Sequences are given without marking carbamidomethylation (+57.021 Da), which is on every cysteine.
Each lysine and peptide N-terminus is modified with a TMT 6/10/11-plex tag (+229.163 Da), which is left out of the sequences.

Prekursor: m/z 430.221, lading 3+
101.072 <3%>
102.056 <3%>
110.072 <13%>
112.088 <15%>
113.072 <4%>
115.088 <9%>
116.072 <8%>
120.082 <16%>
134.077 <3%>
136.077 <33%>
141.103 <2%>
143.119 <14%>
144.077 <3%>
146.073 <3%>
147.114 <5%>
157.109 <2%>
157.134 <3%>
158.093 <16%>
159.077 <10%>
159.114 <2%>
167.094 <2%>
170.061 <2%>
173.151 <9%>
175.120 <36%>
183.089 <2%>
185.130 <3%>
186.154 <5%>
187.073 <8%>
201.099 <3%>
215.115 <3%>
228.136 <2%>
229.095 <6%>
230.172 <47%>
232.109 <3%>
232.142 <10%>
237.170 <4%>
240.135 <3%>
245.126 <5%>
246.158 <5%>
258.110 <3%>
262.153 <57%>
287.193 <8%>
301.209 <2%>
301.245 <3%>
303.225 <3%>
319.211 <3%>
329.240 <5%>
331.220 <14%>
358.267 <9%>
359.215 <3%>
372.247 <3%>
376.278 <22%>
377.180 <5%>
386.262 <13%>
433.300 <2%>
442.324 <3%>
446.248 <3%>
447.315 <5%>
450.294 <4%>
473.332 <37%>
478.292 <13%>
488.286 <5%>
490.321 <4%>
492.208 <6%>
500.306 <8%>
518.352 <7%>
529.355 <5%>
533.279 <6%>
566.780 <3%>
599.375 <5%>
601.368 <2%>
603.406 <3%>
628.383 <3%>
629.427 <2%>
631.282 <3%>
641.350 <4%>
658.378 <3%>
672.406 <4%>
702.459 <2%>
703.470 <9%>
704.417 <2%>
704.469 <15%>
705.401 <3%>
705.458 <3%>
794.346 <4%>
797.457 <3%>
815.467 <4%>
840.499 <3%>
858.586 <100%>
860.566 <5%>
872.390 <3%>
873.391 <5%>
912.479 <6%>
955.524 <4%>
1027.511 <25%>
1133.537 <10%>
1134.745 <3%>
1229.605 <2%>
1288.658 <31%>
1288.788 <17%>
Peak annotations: 175.120 y1 +R | 262.153 y2 +S | 377.180 y3 +D | 492.208 y4 +D | 331.220 b1 +T | 478.292 b2 +F | 641.350 b3 +Y | 797.457 b4 +R | 912.479 b5 +D | 1027.511 b6 +D | 157.109 y1-18 | 158.093 y1-17 | 245.126 y2-17 | 631.282 y5-17 | 794.346 y6-17 | 303.225 a1 | 450.294 a2 | 1288.658 precursor | 112.088 imm(R-17) | 120.082 imm(F) | 136.077 imm(Y) | 230.172 cleaved tag
Assignment: TFYRDDSR (99%)
Modified residues: only the fixed ones | Chemical formula: C53[13C]4H86N15[15N]O18 | Backbone bonds with an ion: 7 of 7 | Protein match: Cytochrome c1 (qcrC, Q0K6A7) | Protein's organism: Cupriavidus necator | Neutral mass: 1287.641 Da | Residues the ladder does not order: none

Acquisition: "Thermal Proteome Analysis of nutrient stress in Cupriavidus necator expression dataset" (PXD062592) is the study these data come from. This one is from Cupriavidus necator H16. Recorded for this sample: strain: H16; material: cells. Cleaved with trypsin. What were the spectra measured on? Q Exactive. Note that fragments of known charge are reported as if singly charged.